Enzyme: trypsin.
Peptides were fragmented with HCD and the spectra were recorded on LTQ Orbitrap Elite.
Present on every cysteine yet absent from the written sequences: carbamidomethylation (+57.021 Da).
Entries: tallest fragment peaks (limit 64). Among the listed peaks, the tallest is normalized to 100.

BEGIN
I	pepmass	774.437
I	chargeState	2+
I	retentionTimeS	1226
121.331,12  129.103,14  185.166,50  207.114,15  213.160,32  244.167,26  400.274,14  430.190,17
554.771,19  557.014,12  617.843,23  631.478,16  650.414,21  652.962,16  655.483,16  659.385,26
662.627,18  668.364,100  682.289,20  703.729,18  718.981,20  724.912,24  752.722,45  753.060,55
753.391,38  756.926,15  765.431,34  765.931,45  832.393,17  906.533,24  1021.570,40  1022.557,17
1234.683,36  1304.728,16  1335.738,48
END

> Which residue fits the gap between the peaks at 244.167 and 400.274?
Observed difference: 156.107. Matching residue: arginine (R). Residue mass: 156.101.

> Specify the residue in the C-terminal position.
Lysine (K).

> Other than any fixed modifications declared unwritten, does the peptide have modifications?
Nope.

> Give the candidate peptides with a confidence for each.
* VLTGGVDANALHRPK (prob. 0.99)

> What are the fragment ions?
129.103: y1-H2O | 185.166: a2 | 213.160: b2 | 244.167: y2 | 400.274: y3 | 617.843: y12^2 | 650.414: y5 | 668.364: y13^2 | 724.912: y14^2 | 765.431: p-H2O^2 | 765.931: p-NH3^2 | 906.533: y8 | 1021.570: y9 | 1234.683: y12 | 1304.728: b13 | 1335.738: y13

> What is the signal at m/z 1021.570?
m/z 1021.570 is identified as y9, representing the last 9 residues (DANALHRPK), charge 1+.

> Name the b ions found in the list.
b2 and b13.

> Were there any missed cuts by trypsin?
None present.

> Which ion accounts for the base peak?
The peak at m/z 668.364 is the ion y13^2, which here means the last 13 residues (TGGVDANALHRPK), charge 2+.